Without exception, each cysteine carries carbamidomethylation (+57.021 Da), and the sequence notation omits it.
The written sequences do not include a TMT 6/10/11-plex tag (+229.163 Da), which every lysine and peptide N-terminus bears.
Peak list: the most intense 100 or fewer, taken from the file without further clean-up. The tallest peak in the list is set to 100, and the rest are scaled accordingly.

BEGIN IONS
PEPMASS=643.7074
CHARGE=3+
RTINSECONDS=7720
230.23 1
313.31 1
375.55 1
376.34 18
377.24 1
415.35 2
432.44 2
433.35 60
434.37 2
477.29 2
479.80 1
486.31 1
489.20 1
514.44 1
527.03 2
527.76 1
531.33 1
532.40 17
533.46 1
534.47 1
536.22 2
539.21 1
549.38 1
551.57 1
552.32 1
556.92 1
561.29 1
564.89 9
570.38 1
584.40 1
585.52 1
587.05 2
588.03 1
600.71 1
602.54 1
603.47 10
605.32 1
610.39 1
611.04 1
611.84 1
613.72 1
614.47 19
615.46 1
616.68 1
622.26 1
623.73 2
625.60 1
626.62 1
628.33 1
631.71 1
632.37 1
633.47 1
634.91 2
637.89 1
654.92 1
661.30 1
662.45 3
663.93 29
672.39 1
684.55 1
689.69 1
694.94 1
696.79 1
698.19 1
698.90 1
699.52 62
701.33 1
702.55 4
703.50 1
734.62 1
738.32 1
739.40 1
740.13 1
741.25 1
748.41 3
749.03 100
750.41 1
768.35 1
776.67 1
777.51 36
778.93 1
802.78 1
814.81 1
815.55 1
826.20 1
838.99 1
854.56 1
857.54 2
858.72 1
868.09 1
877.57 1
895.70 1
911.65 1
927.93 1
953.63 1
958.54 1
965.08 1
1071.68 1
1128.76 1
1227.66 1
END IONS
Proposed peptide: EAQAAEELGVVAVGK - very likely, 90%
Molecular formula: C79[13C]8H147N19[15N]2O27; Monoisotopic mass: 1928.0984 Da; Explained intensity: 85%; Backbone bonds with an ion: 7 of 14; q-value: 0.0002; Protein match: Apolipoprotein B receptor (APOBR, Q0VD83); Position in protein: 40-54; Organism: Homo sapiens; Observed mass: 1928.100 Da; Order taken from the database: E1-L8
Assignments:
* 376.34 = y1
* 433.35 = y2
* 532.40 = y3
* 603.47 = y4
* 702.55 = y5
* 536.22 = b8++
* 564.89 = b9++
* 614.47 = b10++
* 663.93 = b11++
* 699.52 = b12++
* 749.03 = b13++
* 777.51 = b14++
* 477.29 = y8-H2O++
* 377.24 = y1 isotope
* 434.37 = y2 isotope
* 533.46 = y3 isotope
* 703.50 = y5 isotope

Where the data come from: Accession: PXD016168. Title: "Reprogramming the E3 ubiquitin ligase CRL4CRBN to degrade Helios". Organism(s): Homo sapiens. Conditions of this sample: run type: fraction series; strain: Jurkat; material: cells; health: T-cell acute lymphoblastic leukemia cell line; time: 4 hours; tmt channels: vehicle (DMSO) x3, ALV1 1 µM, ALV2 1 µM; fraction: 17. Cleavage enzyme: trypsin. Instrument: Orbitrap Fusion Lumos, CID. Fragments were measured at unit resolution, so match them within 0.5 m/z.